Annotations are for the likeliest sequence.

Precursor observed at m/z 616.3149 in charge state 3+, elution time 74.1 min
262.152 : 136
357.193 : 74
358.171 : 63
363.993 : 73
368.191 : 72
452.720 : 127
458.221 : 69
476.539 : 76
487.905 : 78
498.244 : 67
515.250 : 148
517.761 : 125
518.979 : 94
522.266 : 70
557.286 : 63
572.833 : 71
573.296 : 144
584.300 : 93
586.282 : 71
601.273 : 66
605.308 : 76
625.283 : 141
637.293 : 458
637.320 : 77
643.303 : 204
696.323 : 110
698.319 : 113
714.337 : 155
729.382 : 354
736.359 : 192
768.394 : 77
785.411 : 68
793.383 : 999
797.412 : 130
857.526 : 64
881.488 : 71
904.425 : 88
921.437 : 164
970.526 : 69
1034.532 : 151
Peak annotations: y2+ +SR (262.152), y4+ +M[Oxidation]I (522.266), y5+ +D (637.293), y6+ +V (736.359), y7+ +G (793.383), y8+ +Q (921.437), y9+ +L (1034.532), y9++ (517.761), b5+ (458.221), b7+ +NA (643.303), b8+ +A (714.337), y5-CH4SO+ (573.296), y7-CH4SO+ (729.382), y9-CH4SO+ (970.526), b7-H2O+ (625.283), b8-H2O+ (696.323)
First choice: GATDINAAVLQGVDM[Oxidation]ISR
Confidence: firm
PTMs: oxidation on M15 | Theoretical neutral mass: 1845.9255 Da | Precursor mass error: -1.4 ppm | Share of listed intensity explained: 64% | Bonds covered: 10 of 17 | Measured neutral mass: 1845.923 Da

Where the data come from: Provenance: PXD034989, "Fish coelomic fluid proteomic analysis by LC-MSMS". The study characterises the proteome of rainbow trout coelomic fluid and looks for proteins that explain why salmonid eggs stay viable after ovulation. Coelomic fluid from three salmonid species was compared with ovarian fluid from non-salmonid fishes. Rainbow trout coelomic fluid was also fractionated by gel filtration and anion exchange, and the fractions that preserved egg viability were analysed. Digestion was done with trypsin. The experiment used timsTOF Pro as its mass spectrometer.